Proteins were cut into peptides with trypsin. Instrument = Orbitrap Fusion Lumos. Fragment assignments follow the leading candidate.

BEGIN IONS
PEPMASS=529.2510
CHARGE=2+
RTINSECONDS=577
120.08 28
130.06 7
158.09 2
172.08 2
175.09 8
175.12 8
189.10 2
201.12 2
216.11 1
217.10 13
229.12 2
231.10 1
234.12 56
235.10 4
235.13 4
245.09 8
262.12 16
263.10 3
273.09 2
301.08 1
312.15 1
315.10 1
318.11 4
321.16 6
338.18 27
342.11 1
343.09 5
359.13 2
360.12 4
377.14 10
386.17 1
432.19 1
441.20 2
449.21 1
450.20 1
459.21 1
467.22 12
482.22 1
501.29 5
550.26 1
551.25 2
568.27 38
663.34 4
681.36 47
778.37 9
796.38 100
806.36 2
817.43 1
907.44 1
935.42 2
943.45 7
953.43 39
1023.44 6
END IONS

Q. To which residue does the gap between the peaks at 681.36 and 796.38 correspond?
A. Spacing 115.02 -> aspartate (D), residue mass 115.03.

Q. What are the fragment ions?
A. y1 +R 175.12; y2 +Y 338.18; y3 +E 467.22; y4 +T 568.27; y5 +L 681.36; y6 +D 796.38; y7 +F 943.45; b2 +NF 262.12; b3 +D 377.14; y1-NH3 158.09; y2-NH3 321.16; y3-H2O 449.21; y3-NH3 450.20; y4-H2O 550.26; y5-H2O 663.34; y6-H2O 778.37; b2-NH3 245.09; b3-H2O 359.13; b3-NH3 360.12; a2 234.12; int(DL-CO) 201.12; int(DL) 229.12; int(TE) 231.10; imm(F) 120.08

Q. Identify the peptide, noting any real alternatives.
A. NFDLTEYR [99%]

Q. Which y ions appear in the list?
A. y1, y2, y3, y4, y5, y6 and y7.

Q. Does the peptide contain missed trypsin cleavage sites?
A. It has none.

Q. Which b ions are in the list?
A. b2 and b3.